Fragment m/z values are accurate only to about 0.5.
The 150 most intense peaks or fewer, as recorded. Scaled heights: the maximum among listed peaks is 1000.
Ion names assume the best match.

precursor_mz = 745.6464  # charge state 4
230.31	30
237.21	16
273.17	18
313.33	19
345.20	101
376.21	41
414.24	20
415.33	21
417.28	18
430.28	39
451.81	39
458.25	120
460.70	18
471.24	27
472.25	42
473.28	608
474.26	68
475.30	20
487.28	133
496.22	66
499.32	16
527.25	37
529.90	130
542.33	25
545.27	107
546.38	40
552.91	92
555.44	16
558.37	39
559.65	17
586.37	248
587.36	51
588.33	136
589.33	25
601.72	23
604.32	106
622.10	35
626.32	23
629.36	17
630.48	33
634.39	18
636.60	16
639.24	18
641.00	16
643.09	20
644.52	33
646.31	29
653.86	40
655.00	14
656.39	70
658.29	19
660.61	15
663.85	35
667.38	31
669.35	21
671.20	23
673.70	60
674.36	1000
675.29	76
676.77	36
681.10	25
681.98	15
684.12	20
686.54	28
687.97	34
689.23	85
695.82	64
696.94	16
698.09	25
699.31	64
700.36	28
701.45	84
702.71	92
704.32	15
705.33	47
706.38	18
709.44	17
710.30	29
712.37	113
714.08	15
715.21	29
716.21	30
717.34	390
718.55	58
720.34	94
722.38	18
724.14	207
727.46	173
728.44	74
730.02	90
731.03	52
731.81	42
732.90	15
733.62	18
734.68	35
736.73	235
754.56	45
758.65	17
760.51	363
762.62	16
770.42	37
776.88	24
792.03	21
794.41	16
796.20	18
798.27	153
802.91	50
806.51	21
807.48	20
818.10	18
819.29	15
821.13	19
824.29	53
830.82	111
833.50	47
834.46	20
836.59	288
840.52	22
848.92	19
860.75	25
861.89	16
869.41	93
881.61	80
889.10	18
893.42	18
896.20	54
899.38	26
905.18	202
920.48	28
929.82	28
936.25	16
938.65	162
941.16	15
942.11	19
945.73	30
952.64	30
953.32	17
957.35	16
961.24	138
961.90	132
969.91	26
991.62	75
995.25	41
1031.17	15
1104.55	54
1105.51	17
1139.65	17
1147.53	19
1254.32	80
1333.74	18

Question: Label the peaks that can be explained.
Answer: y1+ 376.21, y2+ 473.28, y3+ 588.33, y4+ 701.45, y5++ 529.90, y6++ 586.37, y11++ 881.61, y12++ 938.65, y13++ 995.25, b3+ 558.37, b4+ 705.33, b5+ 833.50, b6+ 920.48, b7+ 991.62, b8+ 1104.55, b8++ 552.91, b13++ 869.41, b14++ 905.18, b15++ 961.90, b18++ 1254.32, y2+ isotope 474.26, y3+ isotope 589.33, b4+ isotope 706.38, b5+ isotope 834.46, b8+ isotope 1105.51

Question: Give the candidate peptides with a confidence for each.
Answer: [TMT6plex]-VDNFQSALNDC[Carbamidomethyl]DEAIK[TMT6plex]LDPK[TMT6plex] [firm]

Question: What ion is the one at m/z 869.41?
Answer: It is b13++ at m/z 869.41: the first 13 residues (VDNFQSALNDCDE), charge 2+.